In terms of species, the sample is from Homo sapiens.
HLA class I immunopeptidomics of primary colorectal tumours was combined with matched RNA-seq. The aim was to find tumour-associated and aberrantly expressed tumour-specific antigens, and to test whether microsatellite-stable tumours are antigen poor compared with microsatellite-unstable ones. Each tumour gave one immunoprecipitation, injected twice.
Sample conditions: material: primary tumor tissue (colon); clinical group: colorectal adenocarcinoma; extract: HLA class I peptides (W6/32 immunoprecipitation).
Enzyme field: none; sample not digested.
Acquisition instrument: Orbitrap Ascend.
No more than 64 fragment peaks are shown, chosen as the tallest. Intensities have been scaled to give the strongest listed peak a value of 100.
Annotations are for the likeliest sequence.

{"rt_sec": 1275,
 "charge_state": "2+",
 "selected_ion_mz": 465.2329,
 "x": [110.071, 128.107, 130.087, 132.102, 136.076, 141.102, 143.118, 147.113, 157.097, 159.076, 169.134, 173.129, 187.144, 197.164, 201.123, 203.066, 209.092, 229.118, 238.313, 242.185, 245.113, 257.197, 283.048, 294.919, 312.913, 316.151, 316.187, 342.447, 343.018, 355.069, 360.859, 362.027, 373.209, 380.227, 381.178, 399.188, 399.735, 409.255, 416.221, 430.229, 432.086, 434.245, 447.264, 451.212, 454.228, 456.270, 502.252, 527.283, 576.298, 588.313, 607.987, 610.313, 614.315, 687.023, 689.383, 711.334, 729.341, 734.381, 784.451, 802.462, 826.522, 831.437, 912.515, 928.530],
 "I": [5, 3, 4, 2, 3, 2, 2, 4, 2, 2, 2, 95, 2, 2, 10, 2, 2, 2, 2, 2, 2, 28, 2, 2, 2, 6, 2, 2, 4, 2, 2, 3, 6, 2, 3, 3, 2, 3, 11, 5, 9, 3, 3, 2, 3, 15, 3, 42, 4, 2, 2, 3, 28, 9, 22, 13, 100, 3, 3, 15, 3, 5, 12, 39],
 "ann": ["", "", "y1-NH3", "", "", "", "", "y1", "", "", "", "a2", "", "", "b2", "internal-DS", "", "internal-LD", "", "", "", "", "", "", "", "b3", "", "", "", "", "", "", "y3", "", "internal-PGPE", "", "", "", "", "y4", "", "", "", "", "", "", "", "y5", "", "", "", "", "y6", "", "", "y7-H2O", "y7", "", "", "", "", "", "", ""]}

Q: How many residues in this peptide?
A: A total of 9 residues.

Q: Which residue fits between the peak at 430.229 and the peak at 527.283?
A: gap=97.054; residue=proline (P); residue mass=97.053

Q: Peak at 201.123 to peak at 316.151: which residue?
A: The match is aspartate (D): gap 115.028, residue mass 115.027.

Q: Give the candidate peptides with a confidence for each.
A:
1. SLDSPGPEK (prob. 0.99)

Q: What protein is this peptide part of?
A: SAM and SH3 domain-containing protein 3 (SASH3, O75995), residues 117 to 125.

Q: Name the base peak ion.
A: m/z 729.341 = y7; the last 7 residues (DSPGPEK), charge 1+.

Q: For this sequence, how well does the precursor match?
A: A theoretical m/z of 465.2324 puts the error at +1.2 ppm.